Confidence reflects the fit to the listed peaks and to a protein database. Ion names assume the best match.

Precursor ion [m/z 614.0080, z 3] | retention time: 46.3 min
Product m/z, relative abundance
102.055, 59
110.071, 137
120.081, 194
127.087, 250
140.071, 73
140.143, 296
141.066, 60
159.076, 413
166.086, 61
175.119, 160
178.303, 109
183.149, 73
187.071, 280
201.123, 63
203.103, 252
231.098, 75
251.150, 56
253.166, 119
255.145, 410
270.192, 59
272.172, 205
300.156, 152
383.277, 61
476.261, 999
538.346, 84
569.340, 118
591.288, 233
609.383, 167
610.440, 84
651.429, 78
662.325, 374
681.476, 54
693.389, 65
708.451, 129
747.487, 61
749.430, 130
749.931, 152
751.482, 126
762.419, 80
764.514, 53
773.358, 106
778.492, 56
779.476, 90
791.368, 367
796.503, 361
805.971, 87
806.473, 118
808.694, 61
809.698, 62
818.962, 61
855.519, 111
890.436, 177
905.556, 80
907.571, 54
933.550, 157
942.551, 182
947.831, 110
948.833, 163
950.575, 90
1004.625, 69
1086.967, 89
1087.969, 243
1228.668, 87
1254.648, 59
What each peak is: y4 (476.261), a2 (159.076), y2-NH3 (255.145), y6 (662.325), y7 (791.368), b2 (187.071), y5 (591.288), y2 (272.172), immonium F (120.081), y8 (890.436), y1 (175.119), b8-NH3 (933.550), b3 (300.156), a7 (751.482), b5 (569.340), y7-H2O (773.358), b8 (950.575), b7 (779.476), internal-RPIK[+43.0058] (538.346), y13-NH3^2+ (762.419), y14-NH3^2+ (818.962), internal-LIR (383.277), immonium E (102.055), internal-IR (270.192), y11-NH3 (1254.648)
Top hit: DALIRPIK[+43.0058]VEADGFPR (0.90)
Modified residues: carbamylation on K8
Molecular formula: C82H134N24O24
Calculated monoisotopic mass: 1839.0003 Da
Precursor error: +1.0 ppm
Share of listed intensity explained: 53%
Cleavages seen: 11 of 15
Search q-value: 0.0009
Taxon: Scylla paramamosain
Observed mass: 1839.002 Da

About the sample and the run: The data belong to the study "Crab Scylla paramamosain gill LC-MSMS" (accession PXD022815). Source species: Scylla paramamosain. The proteins underwent trypsin digestion. The spectra come from Orbitrap Fusion Lumos, and fragmentation was by HCD.